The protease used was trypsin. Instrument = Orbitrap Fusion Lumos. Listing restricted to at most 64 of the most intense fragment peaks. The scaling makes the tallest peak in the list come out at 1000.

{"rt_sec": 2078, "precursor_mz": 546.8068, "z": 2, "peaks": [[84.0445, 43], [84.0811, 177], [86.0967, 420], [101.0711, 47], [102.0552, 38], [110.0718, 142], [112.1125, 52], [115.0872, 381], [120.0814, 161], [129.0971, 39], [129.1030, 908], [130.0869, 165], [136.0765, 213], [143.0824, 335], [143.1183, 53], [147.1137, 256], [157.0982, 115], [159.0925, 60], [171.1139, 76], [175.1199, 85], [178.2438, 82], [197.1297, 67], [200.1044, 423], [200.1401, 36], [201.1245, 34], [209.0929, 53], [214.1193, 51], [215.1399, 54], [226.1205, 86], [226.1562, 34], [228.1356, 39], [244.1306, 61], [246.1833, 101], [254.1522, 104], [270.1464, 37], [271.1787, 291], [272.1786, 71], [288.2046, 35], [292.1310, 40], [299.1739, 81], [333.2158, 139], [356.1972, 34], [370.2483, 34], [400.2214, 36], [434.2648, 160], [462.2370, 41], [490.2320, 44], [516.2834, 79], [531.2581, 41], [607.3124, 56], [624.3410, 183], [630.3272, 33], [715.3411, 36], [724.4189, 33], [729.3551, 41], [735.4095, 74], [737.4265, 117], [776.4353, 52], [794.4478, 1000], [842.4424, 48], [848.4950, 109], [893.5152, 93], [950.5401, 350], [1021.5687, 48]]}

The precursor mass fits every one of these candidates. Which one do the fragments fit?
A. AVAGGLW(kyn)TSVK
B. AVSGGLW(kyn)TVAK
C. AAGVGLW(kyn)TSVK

AAGVGLW(kyn)TSVK, candidate C. Matching the b and y ions to the spectrum gives 11 for A, 3 for B and 14 for C.

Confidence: 0.90
Peak labels: y1 = 147.1137, y2 = 246.1833, y3 = 333.2158, y4 = 434.2648, y5 = 624.3410, y6 = 737.4265, y7 = 794.4478, y8 = 893.5152, y9 = 950.5401, y10 = 1021.5687, b2 = 143.0824, b3 = 200.1044, b4 = 299.1739, b5 = 356.1972, y1-H2O = 129.1030, y1-NH3 = 130.0869, y5-NH3 = 607.3124, y7-H2O = 776.4353, a2 = 115.0872, a4 = 271.1787, internal-GL-CO = 143.1183, internal-GV = 157.0982, internal-GL = 171.1139, internal-GVG = 214.1193, internal-AGV = 228.1356, internal-W(kyn)T = 292.1310, internal-GLW(kyn)T = 462.2370, immonium K-NH3 = 84.0811, immonium L/I = 86.0967, immonium W = 159.0925